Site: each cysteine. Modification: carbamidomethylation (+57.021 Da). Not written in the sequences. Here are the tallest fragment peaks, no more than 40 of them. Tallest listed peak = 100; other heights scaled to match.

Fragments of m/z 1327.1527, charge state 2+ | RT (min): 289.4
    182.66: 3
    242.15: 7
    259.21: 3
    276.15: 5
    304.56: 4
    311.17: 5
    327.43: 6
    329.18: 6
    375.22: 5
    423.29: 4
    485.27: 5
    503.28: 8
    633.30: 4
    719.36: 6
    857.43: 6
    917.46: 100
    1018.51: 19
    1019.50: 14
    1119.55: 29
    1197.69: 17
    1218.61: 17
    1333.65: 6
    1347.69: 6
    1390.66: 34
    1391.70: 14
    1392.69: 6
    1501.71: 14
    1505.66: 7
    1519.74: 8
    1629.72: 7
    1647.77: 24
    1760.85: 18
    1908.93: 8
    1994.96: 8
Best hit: LQSLDTSFLEQGDVTTPTSEQVEK at M+1 90%
Mods: none | Chemical formula: C113H182N28O45 | Calculated monoisotopic mass: 2651.2814 Da | Share of listed intensity explained: 73% | Cleavages seen: 15 of 23 | From protein: Mevalonate kinase (MVK, Q03426) | Precursor neutral mass: 2652.291 Da (M+1 peak) | Residues the ladder does not order: L1-Q2, L4-T6, S7-F8, E10-Q11, P17-T18, S19-E20, E23-K24
Marked peaks:
ion	m/z
y8	917.46
y13	1390.66
y10	1119.55
y15	1647.77
y9	1018.51
y16	1760.85
y11	1218.61
y14-NH3	1501.71
y18	1994.96
y4	503.28
b2	242.15
y12	1333.65
b3	329.18
y6	719.36
y2	276.15
y3	375.22
b3-H2O	311.17
y4-H2O	485.27

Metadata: The material is from Homo sapiens. Sample details: material: cell lysate tryptic digest; method: 1D RP UHPLC-MS/MS, 600 min gradient. The digesting enzyme was trypsin. Peptides were fragmented with HCD.